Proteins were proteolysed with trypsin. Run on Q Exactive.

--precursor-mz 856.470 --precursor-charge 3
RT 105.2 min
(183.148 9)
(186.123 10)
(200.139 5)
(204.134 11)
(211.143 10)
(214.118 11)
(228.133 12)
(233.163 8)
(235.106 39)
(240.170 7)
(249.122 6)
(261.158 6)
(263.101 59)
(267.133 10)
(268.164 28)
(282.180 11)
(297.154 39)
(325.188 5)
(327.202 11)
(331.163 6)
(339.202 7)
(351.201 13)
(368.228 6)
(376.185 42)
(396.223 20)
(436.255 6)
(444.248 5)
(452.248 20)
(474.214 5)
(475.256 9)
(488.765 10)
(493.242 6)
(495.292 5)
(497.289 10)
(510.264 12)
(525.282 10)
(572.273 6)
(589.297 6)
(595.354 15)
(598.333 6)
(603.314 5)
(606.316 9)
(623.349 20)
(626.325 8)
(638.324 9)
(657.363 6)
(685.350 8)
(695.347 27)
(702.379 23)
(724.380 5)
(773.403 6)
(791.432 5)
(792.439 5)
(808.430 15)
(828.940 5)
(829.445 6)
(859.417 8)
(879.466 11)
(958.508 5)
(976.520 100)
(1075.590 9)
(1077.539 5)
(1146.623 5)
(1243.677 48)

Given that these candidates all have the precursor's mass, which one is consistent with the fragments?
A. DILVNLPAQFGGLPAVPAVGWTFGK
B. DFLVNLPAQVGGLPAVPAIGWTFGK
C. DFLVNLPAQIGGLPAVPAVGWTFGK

B

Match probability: 0.99
Explained peaks: 204.13 = y2, 351.20 = y3, 452.25 = y4, 638.32 = y5, 695.35 = y6, 808.43 = y7, 879.47 = y8, 976.52 = y9, 488.77 = y9++, 1075.59 = y10, 1146.62 = y11, 1243.68 = y12, 263.10 = b2, 376.19 = b3, 475.26 = b4, 589.30 = b5, 702.38 = b6, 186.12 = y2-H2O, 958.51 = y9-H2O, 572.27 = b5-NH3, 685.35 = b6-NH3, 235.11 = a2, 183.15 = LP-CO internal, 200.14 = NL-CO internal, 211.14 = LP internal, 214.12 = VN internal, 228.13 = NL internal, 233.16 = FL-CO internal, 249.12 = TF internal, 261.16 = FL internal, 268.16 = GLP internal, 282.18 = LPA internal, 297.15 = PAQ internal, 325.19 = NLP internal, 327.20 = LVN internal, 339.20 = GLPA internal, 396.22 = NLPA internal, 436.26 = PAVPA internal, 510.26 = PAQVGG internal, 525.28 = PAIGW internal, 626.33 = PAIGWT internal